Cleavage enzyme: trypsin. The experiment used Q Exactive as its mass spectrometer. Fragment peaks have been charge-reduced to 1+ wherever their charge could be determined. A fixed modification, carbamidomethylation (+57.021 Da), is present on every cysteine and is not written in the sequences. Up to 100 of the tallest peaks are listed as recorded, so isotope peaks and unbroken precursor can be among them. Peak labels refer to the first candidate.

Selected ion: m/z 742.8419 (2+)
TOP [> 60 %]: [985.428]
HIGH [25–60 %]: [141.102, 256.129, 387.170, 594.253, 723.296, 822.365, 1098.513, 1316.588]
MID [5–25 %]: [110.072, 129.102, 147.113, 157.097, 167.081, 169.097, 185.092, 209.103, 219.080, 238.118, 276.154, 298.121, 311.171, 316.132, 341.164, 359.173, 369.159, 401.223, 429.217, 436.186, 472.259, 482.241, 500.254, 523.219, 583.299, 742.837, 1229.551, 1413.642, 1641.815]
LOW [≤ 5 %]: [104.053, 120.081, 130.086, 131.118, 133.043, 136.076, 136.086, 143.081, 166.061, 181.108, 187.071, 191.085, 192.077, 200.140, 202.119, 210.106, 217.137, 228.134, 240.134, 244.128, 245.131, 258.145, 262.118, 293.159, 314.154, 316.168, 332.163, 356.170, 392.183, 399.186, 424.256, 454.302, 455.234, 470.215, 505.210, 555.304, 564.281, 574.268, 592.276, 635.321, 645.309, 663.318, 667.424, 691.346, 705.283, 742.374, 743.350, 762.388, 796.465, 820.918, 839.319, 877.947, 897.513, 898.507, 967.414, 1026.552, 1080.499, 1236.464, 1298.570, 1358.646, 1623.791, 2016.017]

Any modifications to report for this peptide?
None to report.

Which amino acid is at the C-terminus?
That is lysine (K).

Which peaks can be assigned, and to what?
985.43 → y8
1098.51 → y9
822.37 → y7
723.30 → y6
256.13 → b3
1316.59 → y11
141.10 → a2
594.25 → y5
387.17 → b4
472.26 → a5
169.10 → b2
316.13 → int PSM
523.22 → y4
185.09 → int PS
1229.55 → y10
436.19 → y3
298.12 → int PSM-H2O
359.17 → a4
369.16 → b4-H2O
238.12 → b3-H2O
429.22 → int PSMI
500.25 → b5
1413.64 → y12
147.11 → y1
129.10 → y1-H2O
219.08 → int SM
742.84 → prec 2+
157.10 → int PS-CO
167.08 → int PS-H2O
276.15 → y2
482.24 → b5-H2O
705.28 → y6-H2O
332.16 → int SMI
104.05 → M immonium
217.14 → int MI-CO
258.15 → y2-H2O
245.13 → int MI
314.15 → int SMI-H2O
136.08 → Y immonium
130.09 → y1-NH3
967.41 → y8-H2O
592.28 → int PSMIY
663.32 → b6
191.09 → int SM-CO
133.04 → C(cam) immonium
505.21 → y4-H2O
228.13 → a3
762.39 → b7
1298.57 → y11-H2O
635.32 → a6
1080.50 → y9-H2O
645.31 → b6-H2O
691.35 → int PSMIYV
392.18 → int YVE

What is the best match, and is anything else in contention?
APSMIYVEASCEK
Estimated confidence: very high, 99%